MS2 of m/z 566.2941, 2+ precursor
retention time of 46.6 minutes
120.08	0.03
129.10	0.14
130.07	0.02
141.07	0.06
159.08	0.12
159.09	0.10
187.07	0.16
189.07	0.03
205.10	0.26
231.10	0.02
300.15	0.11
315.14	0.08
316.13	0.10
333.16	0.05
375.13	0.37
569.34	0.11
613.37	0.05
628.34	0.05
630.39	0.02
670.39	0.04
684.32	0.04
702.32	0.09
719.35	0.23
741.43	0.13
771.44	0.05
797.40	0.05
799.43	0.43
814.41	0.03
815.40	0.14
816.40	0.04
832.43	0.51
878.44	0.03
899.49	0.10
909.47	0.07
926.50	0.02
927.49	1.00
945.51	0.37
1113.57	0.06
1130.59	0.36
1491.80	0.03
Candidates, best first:
- GEILRTEQW (very high, 99%)
Precursor mass error: +1.4 ppm | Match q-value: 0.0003 | Taxon: Homo sapiens | Neutral mass: 1130.574 Da
Fragment annotation:
m/z 159.08: a(2)
m/z 159.09: immonium W
m/z 187.07: b(2)
m/z 205.10: y(1)
m/z 231.10: int. TE
m/z 300.15: b(3)
m/z 315.14: y(2)-H2O
m/z 316.13: y(2)-NH3
m/z 333.16: y(2)
m/z 569.34: b(5)
m/z 670.39: b(6)
m/z 702.32: y(5)-NH3
m/z 719.35: y(5)
m/z 771.44: a(7)
m/z 799.43: b(7)
m/z 815.40: y(6)-NH3
m/z 832.43: y(6)
m/z 899.49: a(8)
m/z 909.47: b(8)-H2O
m/z 927.49: b(8)
m/z 945.51: y(7)

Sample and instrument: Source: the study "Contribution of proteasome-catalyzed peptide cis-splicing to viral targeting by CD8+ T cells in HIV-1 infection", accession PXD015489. The sample was sourced from Homo sapiens. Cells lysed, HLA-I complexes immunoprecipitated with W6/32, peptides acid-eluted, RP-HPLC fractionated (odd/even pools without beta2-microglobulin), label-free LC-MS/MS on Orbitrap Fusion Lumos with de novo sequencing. Recorded for this sample: strain: C8166; material: T cell line cells; treatment: uninfected; extract: HLA class I-bound peptides (W6/32 immunoprecipitation). Was there a digestion step? No, the peptides were measured without protease treatment. Mass spectrometer: Orbitrap Fusion Lumos.